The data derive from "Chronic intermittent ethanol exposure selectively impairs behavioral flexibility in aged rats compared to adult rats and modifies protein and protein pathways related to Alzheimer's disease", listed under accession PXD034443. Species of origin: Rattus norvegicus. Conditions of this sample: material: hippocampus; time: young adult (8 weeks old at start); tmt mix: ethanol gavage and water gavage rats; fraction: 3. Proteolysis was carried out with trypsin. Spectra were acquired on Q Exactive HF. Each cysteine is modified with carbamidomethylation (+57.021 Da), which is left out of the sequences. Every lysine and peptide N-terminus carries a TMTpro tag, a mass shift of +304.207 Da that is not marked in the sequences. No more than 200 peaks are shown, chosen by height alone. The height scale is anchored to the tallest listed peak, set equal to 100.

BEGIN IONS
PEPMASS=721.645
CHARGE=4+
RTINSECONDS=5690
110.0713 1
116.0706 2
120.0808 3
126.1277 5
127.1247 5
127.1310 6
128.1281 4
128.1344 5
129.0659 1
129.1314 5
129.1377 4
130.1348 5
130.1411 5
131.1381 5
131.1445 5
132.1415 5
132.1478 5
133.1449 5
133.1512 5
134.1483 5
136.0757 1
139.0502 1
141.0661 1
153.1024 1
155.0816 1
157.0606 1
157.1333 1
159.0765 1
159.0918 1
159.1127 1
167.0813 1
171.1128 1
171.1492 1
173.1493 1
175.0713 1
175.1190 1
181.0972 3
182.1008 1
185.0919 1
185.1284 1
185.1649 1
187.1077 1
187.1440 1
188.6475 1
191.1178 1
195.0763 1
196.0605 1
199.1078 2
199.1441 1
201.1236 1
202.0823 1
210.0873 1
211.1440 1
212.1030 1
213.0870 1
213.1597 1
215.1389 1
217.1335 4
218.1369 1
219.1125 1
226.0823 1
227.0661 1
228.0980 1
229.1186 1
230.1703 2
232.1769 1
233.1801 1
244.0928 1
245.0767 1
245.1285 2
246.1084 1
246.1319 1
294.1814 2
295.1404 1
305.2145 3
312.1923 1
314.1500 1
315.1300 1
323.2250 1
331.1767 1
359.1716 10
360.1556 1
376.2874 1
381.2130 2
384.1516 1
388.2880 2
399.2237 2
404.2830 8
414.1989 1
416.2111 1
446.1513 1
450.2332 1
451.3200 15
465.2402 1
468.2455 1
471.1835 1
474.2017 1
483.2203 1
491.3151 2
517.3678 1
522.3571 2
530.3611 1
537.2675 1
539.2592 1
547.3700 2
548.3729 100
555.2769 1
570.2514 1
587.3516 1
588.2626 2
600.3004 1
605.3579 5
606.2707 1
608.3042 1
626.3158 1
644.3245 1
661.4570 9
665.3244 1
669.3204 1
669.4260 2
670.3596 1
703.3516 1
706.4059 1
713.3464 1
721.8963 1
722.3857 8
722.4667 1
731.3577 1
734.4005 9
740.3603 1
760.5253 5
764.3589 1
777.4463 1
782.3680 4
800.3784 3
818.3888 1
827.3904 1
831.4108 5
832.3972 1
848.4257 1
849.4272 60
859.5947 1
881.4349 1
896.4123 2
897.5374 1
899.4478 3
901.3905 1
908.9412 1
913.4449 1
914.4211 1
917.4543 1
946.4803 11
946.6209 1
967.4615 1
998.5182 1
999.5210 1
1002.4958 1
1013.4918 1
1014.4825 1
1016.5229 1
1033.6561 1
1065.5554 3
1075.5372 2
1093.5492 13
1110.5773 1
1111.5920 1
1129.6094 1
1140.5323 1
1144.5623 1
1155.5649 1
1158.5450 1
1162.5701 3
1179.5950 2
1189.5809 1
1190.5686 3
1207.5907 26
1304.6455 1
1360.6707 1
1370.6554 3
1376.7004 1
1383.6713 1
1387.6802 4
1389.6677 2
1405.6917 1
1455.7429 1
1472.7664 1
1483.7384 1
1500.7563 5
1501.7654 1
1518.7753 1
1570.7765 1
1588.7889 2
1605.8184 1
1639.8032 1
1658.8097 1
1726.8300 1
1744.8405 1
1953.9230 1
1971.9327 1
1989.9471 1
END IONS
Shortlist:
1. VSNEDPFNPTISSSASSVVIPK, 99%
Modified residues: only the fixed ones; Chemical formula: C115[13C]14H209N27[15N]4O42; Calculated monoisotopic mass: 2882.5522 Da; Cleavages seen: 19 of 21; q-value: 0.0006
Labelled peaks: 548.3729: y2 | 849.4272: b5 | 1207.5907: b8 | 451.3200: y1 | 1093.5492: b7 | 946.4803: b6 | 359.1716: internal PFN | 661.4570: y3 | 734.4005: b4 | 404.2830: b1 | 127.1310: tag reporter | 133.1512: tag reporter | 133.1449: tag reporter | 134.1483: tag reporter | 127.1247: tag reporter | 132.1415: tag reporter | 605.3579: b3 | 831.4108: b5-H2O | 126.1277: tag reporter | 128.1344: tag reporter | 130.1348: tag reporter | 130.1411: tag reporter | 132.1478: tag reporter | 131.1445: tag reporter | 760.5253: y4 | 129.1314: tag reporter | 131.1381: tag reporter | 1500.7563: b11-H2O | 128.1281: tag reporter | 129.1377: tag reporter | 1387.6802: b10-H2O | 217.1335: internal PF-CO | 120.0808: imm F | 1190.5686: b8-NH3 | 181.0972: internal PT-H2O | 305.2145: whole tag | 1065.5554: a7 | 491.3151: b2 | 1179.5950: a8 | 294.1814: internal PTI-H2O | 1588.7889: b12-NH3 | 1075.5372: b7-H2O | 199.1078: internal PT | 399.2237: internal PTIS | 245.1285: internal PF | 706.4059: a4 | 1605.8184: b12 | 1405.6917: b10 | 185.1649: internal VI-CO | 171.1128: internal PT-CO | 244.0928: internal NE | 1518.7753: b11 | 312.1923: internal PTI | 376.2874: a1 | 670.3596: internal PFNPTI | 185.0919: internal DP-CO | 360.1556: internal DPF | 1501.7654: b11-H2O M+1 | 212.1030: internal NP | 446.1513: internal SNED | 1304.6455: b9 | 832.3972: b5-NH3 | 201.1236: internal IS | 227.0661: internal ED-H2O | 228.0980: internal SSA-H2O | 218.1369: internal PF-CO M+1 | 213.1597: internal VI | 157.0606: internal SS-H2O | 159.1127: internal SV-CO | 587.3516: b3-H2O | 226.0823: internal NE-H2O | 474.2017: internal DPFN | 199.1441: internal VV | 159.0765: internal SA | 245.0767: internal ED | 859.5947: y5 | 530.3611: y2-H2O | 1033.6561: y7 | 187.1077: internal SV | 1189.5809: b8-H2O | 215.1389: internal TI | 187.1440: internal TI-CO | 213.0870: internal DP | 246.1084: internal SSA | 211.1440: internal IP | 171.1492: internal VV-CO | 182.1008: internal PT-H2O M+1 | 946.6209: y6 | 202.0823: internal SN | 141.0661: internal SA-H2O | 175.0713: internal SS | 246.1319: internal PF M+1